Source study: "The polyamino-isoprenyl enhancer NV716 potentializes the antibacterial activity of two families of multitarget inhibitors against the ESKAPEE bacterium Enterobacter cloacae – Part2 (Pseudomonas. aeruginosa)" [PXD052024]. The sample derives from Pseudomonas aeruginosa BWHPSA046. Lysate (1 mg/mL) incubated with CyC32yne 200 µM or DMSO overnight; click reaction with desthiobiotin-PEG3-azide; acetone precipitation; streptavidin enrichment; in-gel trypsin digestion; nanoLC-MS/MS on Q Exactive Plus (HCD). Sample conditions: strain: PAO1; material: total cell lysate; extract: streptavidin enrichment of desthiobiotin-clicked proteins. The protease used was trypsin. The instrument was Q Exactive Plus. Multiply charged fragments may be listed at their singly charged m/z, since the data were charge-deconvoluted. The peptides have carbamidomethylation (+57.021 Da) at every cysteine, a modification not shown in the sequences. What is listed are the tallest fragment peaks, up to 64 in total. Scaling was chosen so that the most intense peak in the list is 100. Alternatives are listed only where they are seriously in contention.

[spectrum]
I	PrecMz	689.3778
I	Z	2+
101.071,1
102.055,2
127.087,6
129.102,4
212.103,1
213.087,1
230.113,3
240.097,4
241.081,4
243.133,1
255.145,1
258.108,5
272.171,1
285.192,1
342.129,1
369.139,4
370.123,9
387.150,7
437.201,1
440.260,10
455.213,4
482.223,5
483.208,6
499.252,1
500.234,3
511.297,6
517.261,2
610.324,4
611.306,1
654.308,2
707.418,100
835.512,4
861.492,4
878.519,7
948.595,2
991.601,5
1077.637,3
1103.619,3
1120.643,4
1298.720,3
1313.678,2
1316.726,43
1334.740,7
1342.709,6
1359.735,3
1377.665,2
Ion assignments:
101.071 → a1
102.055 → imm E
230.113 → a2
240.097 → b2-H2O
241.081 → b2-NH3
243.133 → EL internal
255.145 → y2-NH3
258.108 → b2
272.171 → y2
285.192 → LK(carb) internal
369.139 → b3-H2O
370.123 → b3-NH3
387.150 → b3
440.260 → y4
482.223 → b4-H2O
483.208 → b4-NH3
500.234 → b4
511.297 → y5
654.308 → b5-NH3
707.418 → y7
861.492 → y8-NH3
878.519 → y8
991.601 → y9
1103.619 → y10-NH3
1120.643 → y10
Candidates:
1. QEELK(carb)PVAPAPR [very likely, 90%]
Monoisotopic mass: 1376.7412 Da; Precursor mass error: -0.1 ppm; Intensity explained: 66%; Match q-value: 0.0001; Source protein: Small ribosomal subunit protein uS3 (rpsC, Q9HWE1)